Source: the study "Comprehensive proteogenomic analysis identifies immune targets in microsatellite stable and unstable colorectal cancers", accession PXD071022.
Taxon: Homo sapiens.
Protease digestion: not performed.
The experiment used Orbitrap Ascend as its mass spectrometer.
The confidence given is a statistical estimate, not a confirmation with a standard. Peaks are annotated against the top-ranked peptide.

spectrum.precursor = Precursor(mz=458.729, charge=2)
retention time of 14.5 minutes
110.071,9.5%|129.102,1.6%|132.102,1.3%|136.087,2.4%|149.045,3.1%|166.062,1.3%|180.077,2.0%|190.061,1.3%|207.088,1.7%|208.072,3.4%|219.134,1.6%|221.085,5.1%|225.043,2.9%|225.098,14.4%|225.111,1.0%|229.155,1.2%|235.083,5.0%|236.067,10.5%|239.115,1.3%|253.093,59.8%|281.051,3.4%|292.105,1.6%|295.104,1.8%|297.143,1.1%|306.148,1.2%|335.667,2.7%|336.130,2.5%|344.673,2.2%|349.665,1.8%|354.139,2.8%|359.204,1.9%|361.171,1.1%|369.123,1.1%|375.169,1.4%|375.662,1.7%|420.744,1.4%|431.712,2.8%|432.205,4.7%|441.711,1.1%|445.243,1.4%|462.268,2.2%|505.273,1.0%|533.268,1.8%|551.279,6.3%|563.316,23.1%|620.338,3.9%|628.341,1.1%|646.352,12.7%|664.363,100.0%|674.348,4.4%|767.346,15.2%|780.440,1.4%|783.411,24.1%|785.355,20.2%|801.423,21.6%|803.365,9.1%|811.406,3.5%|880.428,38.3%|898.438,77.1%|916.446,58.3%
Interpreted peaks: 132.10 [y1] | 219.13 [y2] | 462.27 [y4] | 563.32 [y5] | 664.36 [y6] | 801.42 [y7] | 253.09 [b2] | 354.14 [b3] | 306.15 [b5(2+)] | 349.67 [b6(2+)] | 785.36 [b7] | 445.24 [y4-NH3] | 646.35 [y6-H2O] | 783.41 [y7-H2O] | 235.08 [b2-H2O] | 336.13 [b3-H2O] | 297.14 [b5-H2O(2+)] | 767.35 [b7-H2O] | 225.10 [a2] | 916.45 [parent] | 239.12 [internal HT] | 359.20 [internal TTR] | 110.07 [immonium H]
Top candidate: DHTTRSSL
How sure: 0.99
Matched intensity: 64%
Bond coverage: 7 of 7
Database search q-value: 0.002
From protein: Segment polarity protein dishevelled homolog DVL-3 (DVL3, Q92997)
Residues: 606-613
Observed mass: 915.443 Da